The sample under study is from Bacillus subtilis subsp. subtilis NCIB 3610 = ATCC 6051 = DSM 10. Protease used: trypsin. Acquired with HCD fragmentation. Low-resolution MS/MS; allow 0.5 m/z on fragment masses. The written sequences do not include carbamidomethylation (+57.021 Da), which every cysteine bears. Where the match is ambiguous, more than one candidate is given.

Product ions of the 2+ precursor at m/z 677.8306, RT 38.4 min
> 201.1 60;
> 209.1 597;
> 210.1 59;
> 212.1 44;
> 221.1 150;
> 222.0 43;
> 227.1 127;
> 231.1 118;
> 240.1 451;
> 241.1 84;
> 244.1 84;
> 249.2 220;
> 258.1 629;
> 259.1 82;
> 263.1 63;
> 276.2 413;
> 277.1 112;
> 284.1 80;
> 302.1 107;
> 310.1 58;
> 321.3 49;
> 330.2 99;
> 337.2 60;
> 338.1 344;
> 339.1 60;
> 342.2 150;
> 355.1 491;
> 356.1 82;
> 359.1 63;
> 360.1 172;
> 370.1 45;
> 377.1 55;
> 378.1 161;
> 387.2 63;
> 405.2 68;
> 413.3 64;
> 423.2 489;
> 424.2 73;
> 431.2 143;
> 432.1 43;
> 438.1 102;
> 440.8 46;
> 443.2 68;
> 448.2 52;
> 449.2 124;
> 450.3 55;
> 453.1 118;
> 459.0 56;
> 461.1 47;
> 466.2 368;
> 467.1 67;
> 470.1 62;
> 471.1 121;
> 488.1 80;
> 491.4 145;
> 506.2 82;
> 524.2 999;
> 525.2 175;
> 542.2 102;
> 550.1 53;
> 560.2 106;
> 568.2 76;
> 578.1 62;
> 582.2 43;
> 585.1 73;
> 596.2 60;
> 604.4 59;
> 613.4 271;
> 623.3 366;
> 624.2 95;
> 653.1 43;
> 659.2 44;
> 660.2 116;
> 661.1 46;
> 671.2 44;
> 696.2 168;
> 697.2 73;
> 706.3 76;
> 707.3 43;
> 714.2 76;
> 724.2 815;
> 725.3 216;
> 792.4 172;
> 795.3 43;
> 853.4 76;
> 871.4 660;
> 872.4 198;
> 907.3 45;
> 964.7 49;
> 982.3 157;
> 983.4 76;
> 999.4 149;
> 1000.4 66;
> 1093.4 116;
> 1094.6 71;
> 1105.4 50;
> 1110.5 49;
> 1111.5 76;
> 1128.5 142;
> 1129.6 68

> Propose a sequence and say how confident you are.
EPEQFTVTFEK
Confidence: high, 99%
Lower-ranked matches: none in contention

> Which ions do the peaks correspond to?
y2 at 276.2, y3 at 423.2, y4 at 524.2, y5 at 623.3, y6 at 724.2, y7 at 871.4, y8 at 999.4, y9 at 1128.5, b2 at 227.1, b3 at 356.1, y2-H2O at 258.1, y3-H2O at 405.2, y4-H2O at 506.2, y6-H2O at 706.3, y7-H2O at 853.4, y9-H2O at 1110.5, y9-NH3 at 1111.5, b2-H2O at 209.1, b3-H2O at 338.1, b4-H2O at 466.2, b6-H2O at 714.2, y10++ or b5-H2O at 613.4, y3 isotope at 424.2, y4 isotope at 525.2, y5 isotope at 624.2, y6 isotope at 725.3, y7 isotope at 872.4, y8 isotope at 1000.4, y9 isotope at 1129.6

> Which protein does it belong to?
Bifunctional purine biosynthesis protein PurH (purH, P12048), residues 199 to 209.